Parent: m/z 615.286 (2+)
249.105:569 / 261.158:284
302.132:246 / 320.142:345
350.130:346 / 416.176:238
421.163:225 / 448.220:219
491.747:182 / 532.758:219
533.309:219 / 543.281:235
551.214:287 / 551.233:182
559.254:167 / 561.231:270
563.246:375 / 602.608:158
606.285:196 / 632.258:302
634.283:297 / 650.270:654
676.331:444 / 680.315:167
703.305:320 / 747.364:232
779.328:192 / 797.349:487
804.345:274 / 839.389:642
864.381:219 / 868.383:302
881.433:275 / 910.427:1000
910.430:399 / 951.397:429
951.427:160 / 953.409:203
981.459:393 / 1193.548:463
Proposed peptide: IFSGGVDYAATE (fairly high)
Chemical formula: C55H80N12O20 | Monoisotopic mass: 1228.5612 Da | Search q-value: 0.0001 | Specificity: one end was not made by the enzyme
Ions assigned:
- b8, 839.389
- y2, 249.105
- b7, 676.331
- y10-H2O, 951.397
- b9, 910.430
- b10, 981.459
- internal-DYA, 350.130
- y3, 320.142
- b2, 261.158
- y3-H2O, 302.132
- b6-H2O, 543.281
- y9-H2O, 864.381
- prec-H2O 2+, 606.285

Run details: Species sampled: Caulobacter vibrioides NA1000. Sample details: strain: NA1000; medium: PYE. Peptides were generated by digestion with trypsin. Acquired on timsTOF Pro.